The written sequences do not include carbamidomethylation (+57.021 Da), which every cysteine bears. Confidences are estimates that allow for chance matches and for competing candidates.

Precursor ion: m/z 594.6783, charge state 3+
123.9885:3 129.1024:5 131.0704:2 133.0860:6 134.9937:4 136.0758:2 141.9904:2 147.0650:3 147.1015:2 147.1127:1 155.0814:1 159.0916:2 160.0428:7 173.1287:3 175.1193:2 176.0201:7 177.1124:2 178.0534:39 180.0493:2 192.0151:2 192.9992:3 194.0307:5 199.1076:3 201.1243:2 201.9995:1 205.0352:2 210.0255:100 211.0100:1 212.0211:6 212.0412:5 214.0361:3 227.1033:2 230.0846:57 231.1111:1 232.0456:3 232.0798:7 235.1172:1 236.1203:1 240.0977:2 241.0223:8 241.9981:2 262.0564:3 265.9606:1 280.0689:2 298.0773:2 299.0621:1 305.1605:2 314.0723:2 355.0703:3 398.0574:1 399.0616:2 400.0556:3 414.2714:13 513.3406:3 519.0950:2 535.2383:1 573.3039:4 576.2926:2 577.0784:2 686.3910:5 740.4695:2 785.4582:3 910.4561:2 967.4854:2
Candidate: KMVDVLVEQNIVPGIK
P(correct): 0.90
Mods: none | Calculated mass: 1781.0121 Da | Error: +0.5 ppm | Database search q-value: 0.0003 | Measured neutral mass: 1781.013 Da | Residues whose order the peaks leave open: K1-V5, E8-Q9, N10-I11, P13-I15
Annotated peaks:
m/z 129.1024: y1-18
m/z 147.1127: y1
m/z 414.2714: y4
m/z 513.3406: y5
m/z 573.3039: b5
m/z 686.3910: b6
m/z 740.4695: y7
m/z 785.4582: b7

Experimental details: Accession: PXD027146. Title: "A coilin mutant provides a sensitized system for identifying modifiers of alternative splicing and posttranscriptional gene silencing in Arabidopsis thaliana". Species sampled: Arabidopsis thaliana. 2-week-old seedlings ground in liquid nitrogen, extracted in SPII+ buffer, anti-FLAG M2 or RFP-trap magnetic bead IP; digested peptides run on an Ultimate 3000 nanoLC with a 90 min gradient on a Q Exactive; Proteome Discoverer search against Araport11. Conditions of this sample: strain: Col-0; material: seedlings; time: 2 weeks old. Digestion: trypsin. Acquisition: HCD on Q Exactive.